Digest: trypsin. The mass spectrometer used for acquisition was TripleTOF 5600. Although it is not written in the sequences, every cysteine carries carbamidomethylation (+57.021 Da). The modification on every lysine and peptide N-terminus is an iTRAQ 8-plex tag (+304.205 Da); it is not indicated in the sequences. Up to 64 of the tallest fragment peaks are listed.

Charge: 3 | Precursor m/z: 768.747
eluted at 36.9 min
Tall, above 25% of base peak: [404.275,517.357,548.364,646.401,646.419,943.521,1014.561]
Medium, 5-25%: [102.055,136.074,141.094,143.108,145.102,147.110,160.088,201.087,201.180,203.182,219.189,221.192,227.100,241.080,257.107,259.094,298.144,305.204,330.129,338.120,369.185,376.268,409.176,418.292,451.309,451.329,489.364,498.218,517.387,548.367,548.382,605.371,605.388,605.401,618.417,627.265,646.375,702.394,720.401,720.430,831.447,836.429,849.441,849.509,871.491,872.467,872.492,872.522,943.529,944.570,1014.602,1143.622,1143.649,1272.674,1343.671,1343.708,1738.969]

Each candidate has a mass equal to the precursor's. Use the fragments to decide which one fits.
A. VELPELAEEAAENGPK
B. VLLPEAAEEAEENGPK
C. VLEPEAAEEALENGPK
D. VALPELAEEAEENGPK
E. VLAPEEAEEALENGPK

Answer: C, VLEPEAAEEALENGPK. Compare the matched b and y ions: 5 for A, 4 for B, 11 for C, 3 for D and 9 for E.

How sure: firm
Peak annotations:
- y1, 451.309
- y2, 548.367
- y3, 605.388
- b1, 404.275
- b2, 517.357
- b3, 646.401
- b5, 872.492
- b6, 943.529
- b7, 1014.561
- b8, 1143.622
- b9, 1272.674
- b10, 1343.708
- y4-17, 702.394
- y5-17, 831.447
- y7-18, 1014.602
- a2, 489.364
- a3, 618.417
- int(AEE), 330.129
- int(PEAAE), 498.218
- imm E, 102.055